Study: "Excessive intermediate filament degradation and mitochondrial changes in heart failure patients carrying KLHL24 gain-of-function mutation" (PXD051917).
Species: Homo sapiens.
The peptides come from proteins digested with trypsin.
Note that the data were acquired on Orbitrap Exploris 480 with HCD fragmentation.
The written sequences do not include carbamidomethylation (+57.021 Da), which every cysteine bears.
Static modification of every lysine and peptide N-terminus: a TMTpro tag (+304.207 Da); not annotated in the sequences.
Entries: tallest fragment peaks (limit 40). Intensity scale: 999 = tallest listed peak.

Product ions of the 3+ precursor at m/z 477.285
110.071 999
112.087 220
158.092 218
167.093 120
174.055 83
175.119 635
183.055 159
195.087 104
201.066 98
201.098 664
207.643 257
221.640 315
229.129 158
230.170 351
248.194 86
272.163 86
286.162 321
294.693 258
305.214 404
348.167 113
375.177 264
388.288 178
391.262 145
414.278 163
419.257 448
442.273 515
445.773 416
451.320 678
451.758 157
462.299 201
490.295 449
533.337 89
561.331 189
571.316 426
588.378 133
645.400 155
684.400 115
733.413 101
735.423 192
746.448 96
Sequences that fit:
1) HELTGHK (0.99)
Modifications: only the fixed ones; Elemental formula: C51[13C]14H106N14[15N]4O17; Theoretical neutral mass: 1428.8334 Da; Measured neutral mass: 1428.833 Da
Marked peaks: y1 at 451.320, y2 at 588.378, y2^2 at 294.693, y3 at 645.400, y4 at 746.448, b1 at 442.273, b1^2 at 221.640, b2 at 571.316, b2^2 at 286.162, b3 at 684.400, a1 at 414.278, imm H at 110.071, cleaved tag at 305.214